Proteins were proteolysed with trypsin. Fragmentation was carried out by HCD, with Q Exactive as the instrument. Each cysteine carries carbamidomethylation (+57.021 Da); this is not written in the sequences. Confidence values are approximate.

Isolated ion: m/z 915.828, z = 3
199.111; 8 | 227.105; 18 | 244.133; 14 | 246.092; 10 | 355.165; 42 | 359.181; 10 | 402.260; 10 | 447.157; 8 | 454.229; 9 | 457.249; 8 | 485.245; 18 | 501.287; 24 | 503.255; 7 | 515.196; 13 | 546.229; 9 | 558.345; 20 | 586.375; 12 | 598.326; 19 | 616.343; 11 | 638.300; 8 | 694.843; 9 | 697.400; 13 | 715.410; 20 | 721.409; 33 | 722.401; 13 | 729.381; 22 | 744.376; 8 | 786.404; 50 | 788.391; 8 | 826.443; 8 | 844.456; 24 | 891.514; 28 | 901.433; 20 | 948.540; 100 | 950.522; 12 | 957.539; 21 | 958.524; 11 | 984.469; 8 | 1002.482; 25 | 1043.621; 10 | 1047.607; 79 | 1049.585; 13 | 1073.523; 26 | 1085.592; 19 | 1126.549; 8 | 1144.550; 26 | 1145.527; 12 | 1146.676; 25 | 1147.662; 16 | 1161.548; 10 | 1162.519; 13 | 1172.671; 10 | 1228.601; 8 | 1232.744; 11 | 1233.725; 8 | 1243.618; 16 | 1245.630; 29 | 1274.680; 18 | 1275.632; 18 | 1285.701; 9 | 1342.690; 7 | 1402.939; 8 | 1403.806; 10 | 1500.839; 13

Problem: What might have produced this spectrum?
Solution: EPIYLVEIQCPEQVVGGIYGVLNR (prob. 99%)

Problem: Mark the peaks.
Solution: 199.111 a2; 227.105 b2; 355.165 int(PEQ); 485.245 b4-H2O; 503.255 b4; 515.196 int(QCPE); 558.345 y5; 598.326 b5-H2O; 616.343 b5; 697.400 b6-H2O; 715.410 b6; 721.409 y6; 826.443 b7-H2O; 844.456 b7; 891.514 y8; 948.540 y9; 957.539 b8; 1047.607 y10; 1085.592 b9; 1146.676 y11; 1228.601 b10-NH3; 1245.630 b10; 1342.690 b11; 1500.839 y14